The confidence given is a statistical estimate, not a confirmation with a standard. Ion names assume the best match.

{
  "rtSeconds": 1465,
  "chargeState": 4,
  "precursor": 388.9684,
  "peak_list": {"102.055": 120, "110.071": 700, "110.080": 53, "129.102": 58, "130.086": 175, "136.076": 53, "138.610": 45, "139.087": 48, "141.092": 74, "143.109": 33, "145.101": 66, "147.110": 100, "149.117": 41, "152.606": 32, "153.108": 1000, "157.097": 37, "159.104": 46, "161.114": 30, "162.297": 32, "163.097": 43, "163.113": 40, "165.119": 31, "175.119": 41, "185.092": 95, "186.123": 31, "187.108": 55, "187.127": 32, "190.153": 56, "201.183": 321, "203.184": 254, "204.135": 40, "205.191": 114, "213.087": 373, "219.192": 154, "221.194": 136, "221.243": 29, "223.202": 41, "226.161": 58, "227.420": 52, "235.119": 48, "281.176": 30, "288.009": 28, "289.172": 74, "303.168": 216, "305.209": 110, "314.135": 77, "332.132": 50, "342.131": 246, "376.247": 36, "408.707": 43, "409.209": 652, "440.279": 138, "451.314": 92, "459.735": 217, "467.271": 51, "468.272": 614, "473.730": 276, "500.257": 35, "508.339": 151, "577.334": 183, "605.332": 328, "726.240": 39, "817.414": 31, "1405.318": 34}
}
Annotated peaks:
451.314: y1
226.161: y1++
508.339: y2
468.272: b1
605.332: b2
303.168: b2++
817.414: b4
409.209: b4++
473.730: b5++
440.279: a1
577.334: a2
129.102: internal VG-CO
157.097: internal VG
185.092: internal PD-CO
213.087: internal PD
235.119: internal HP
342.131: internal PDE
102.055: imm(E)
110.071: imm(H)
136.076: imm(Y)
305.209: cleaved tag
Candidates: {"[iTRAQ8plex]-YHPDEVGK[iTRAQ8plex]": "firm, 99%"}
Chemical formula: C56[13C]14H109N17[15N]2O20
Theoretical neutral mass: 1551.8507 Da
Mass error: -4.0 ppm
Explained intensity: 54%
Order not fixed by the main ion series: P3-D4

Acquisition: Organism: Capra hircus. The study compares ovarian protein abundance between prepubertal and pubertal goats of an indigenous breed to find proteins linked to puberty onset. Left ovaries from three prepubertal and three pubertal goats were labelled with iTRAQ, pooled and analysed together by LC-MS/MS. The peptides come from proteins digested with trypsin. Data were collected on Q Exactive HF.